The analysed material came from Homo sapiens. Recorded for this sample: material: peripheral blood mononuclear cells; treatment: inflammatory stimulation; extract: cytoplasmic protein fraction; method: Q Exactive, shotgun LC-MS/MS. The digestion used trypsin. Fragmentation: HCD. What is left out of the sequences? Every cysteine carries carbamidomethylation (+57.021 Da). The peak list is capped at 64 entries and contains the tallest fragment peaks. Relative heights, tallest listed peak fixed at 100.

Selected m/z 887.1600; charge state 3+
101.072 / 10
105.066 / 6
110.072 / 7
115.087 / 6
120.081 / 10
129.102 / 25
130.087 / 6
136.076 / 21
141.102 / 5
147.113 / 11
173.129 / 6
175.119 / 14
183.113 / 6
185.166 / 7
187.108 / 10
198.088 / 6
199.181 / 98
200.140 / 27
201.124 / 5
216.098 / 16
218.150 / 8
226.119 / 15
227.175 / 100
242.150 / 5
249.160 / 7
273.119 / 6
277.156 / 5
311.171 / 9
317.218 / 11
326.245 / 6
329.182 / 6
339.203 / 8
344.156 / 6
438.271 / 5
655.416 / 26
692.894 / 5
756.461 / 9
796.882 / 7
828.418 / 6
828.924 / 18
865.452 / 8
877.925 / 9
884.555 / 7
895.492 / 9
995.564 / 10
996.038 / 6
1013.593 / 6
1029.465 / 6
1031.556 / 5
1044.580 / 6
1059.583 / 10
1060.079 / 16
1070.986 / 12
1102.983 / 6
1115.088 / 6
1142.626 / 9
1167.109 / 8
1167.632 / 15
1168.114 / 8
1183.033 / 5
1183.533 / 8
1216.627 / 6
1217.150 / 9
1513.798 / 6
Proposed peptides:
  LLVSQ(deam)GASIYIENKEEKTPLQVAK (prob. 55%)
  LLVSQGASIYIENKEEKTPLQVAK with an M+1 precursor (prob. 25%)
  LLVSQGASIYIEN(deam)KEEKTPLQVAK (prob. 20%)
Protein match: 26S proteasome non-ATPase regulatory subunit 10 (PSMD10, O75832)
Protein positions: 190-213
Fragment matches for the leading candidate: y1 = 147.113, y2 = 218.150, y3 = 317.218, y6 = 655.416, y7 = 756.461, y8 = 884.555, y9 = 1013.593, y10 = 1142.626, y12^2 = 692.894, y15^2 = 895.492, y19^2 = 1059.583, y21^2 = 1167.632, y22^2 = 1217.150, b2 = 227.175, b3 = 326.245, y1-18 = 129.102, y1-17 = 130.087, y2-18 = 200.140, y2-17 = 201.124, y20-18^2 = 1115.088, a2 = 199.181, int(VS) = 187.108, int(GAS-18) = 198.088, int(GAS) = 216.098, int(LQ) = 242.150, int(IY-28) = 249.160, int(IY) = 277.156, int(GASI) = 329.182, int(PLQ) = 339.203, int(PLQV) = 438.271, Imm-Q = 101.072, Imm-Y = 136.076, y19^2 isotope = 1060.079